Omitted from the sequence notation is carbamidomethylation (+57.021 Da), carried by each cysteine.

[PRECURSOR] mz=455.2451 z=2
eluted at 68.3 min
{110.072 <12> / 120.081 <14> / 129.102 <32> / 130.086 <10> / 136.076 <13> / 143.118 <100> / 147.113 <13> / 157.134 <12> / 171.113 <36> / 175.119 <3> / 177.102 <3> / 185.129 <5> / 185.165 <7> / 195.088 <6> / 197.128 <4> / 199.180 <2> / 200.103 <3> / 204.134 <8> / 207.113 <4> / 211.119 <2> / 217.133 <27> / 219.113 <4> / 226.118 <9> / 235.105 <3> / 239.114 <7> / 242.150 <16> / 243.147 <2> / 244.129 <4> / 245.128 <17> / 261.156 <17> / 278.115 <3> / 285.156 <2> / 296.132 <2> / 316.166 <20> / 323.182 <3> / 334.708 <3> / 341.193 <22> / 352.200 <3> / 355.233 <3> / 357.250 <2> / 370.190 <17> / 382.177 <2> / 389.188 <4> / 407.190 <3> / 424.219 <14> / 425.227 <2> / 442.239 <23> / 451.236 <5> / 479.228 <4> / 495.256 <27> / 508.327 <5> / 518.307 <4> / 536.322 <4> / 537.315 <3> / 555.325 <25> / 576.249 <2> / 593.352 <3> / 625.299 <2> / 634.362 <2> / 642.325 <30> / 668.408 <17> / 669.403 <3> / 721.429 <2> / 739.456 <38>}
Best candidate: GLPFAYNK (0.99)
Molecular formula: C44H64N10O11; Monoisotopic mass: 908.4756 Da; Precursor error: +0.0 ppm; Explained intensity: 58%; Backbone bonds with an ion: 6 of 7; Protein match: Argininosuccinate lyase (argH, A0ABN0BCI1); Protein positions: 312-319; Organism: Helicobacter cinaedi; Order taken from the database: G1-L2
Peaks accounted for:
m/z 147.113: y1
m/z 261.156: y2
m/z 424.219: y3
m/z 495.256: y4
m/z 642.325: y5
m/z 370.190: y6++
m/z 171.113: b2
m/z 129.102: y1-H2O
m/z 130.086: y1-NH3
m/z 243.147: y2-H2O
m/z 244.129: y2-NH3
m/z 407.190: y3-NH3
m/z 625.299: y5-NH3
m/z 143.118: a2
m/z 217.133: internal PF-CO
m/z 219.113: internal FA
m/z 245.128: internal PF
m/z 278.115: internal YN
m/z 316.166: internal PFA
m/z 382.177: internal FAY
m/z 479.228: internal PFAY
m/z 120.081: immonium F
m/z 136.076: immonium Y

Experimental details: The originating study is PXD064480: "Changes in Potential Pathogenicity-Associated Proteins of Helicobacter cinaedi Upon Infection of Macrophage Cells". Sample species: Helicobacter cinaedi CCUG 18818 = ATCC BAA-847. Sample details: strain: ATCC BAA-847. The sample was digested using trypsin. The mass spectrometer used for acquisition was Q Exactive HF.